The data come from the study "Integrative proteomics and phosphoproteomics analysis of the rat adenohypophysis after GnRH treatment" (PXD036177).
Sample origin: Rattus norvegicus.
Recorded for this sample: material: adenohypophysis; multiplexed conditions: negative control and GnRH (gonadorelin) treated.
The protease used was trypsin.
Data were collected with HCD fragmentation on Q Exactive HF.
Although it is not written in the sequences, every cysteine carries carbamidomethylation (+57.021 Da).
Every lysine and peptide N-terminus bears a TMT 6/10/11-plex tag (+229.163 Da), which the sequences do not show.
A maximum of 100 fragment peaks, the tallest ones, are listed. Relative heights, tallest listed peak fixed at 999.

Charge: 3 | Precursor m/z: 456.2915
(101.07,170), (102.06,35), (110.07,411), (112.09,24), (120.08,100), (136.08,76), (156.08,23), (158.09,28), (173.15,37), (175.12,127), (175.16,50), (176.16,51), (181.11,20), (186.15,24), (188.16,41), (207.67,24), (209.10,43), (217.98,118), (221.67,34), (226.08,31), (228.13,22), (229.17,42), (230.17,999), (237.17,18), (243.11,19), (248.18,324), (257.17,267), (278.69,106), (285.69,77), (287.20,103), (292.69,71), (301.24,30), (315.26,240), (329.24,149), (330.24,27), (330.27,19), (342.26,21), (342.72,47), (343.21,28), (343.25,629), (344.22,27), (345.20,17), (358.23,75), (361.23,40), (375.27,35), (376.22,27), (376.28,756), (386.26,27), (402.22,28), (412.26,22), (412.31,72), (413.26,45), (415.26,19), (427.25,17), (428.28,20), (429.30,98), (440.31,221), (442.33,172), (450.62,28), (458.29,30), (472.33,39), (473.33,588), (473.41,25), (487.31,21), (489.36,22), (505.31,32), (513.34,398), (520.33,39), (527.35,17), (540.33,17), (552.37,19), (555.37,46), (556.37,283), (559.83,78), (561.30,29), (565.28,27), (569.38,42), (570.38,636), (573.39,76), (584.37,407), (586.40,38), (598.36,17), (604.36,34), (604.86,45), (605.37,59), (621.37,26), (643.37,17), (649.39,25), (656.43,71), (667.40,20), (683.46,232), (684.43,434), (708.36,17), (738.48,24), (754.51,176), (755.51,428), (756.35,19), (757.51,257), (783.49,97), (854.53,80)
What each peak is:
- 376.28: y1 +K
- 513.34: y2 +H
- 257.17: y2^2
- 584.37: y3 +A
- 292.69: y3^2
- 329.24: b1 +V
- 442.33: b2 +L
- 556.37: b3 +N
- 684.43: b4 +Q
- 783.49: b5 +V
- 854.53: b6 +A
- 667.40: b4-NH3
- 301.24: a1
- 656.43: a4
- 450.62: precursor-NH3^3
- 101.07: imm Q
- 110.07: imm H
- 230.17: tag ion
Match: VLNQVAHK (0.99)
Elemental formula: C56[13C]8H109N15[15N]2O15
Theoretical neutral mass: 1365.8498 Da
Matched intensity: 42%
Backbone bonds with an ion: 7 of 7
Species: Rattus norvegicus
Observed mass: 1365.853 Da
Order taken from the database: none